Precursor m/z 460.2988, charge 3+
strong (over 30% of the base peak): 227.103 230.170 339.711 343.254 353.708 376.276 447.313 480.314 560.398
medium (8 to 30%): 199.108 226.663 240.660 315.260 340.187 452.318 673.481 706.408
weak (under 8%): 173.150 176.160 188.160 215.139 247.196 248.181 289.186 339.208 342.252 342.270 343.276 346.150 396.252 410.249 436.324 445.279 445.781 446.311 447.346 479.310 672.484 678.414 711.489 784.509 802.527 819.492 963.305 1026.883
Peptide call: [+229.1629]-IHPELLAK[+229.1629] (99%)
Mass error: -0.3 ppm; Bond coverage: 7 of 7; Order not fixed by the main ion series: none
Matched peaks: PE-CO internal 199.108, PE internal 227.103, whole tag 230.170, b2++ 240.660, b3++ 289.186, a1 315.260, PEL internal 340.187, b1 343.254, b4++ 353.708, y1 376.276, b5++ 410.249, y2 447.313, a2 452.318, b2 480.314, y3 560.398, y4 673.481, a4 678.414, b4 706.408, y5-H2O 784.509, y5 802.527, b5 819.492

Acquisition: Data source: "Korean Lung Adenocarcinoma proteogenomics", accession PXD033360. The sample was sourced from Homo sapiens. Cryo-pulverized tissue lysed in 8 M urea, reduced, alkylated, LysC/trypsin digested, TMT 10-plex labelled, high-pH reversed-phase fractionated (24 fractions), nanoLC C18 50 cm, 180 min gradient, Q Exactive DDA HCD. Sample conditions: material: lung tissue; clinical group: never-smoker lung adenocarcinoma without EGFR or ALK alteration; extract: tryptic peptides, high-pH reversed-phase fraction, global proteome; fraction: 17. Proteins were digested with trypsin. Which instrument and fragmentation? Q Exactive and HCD.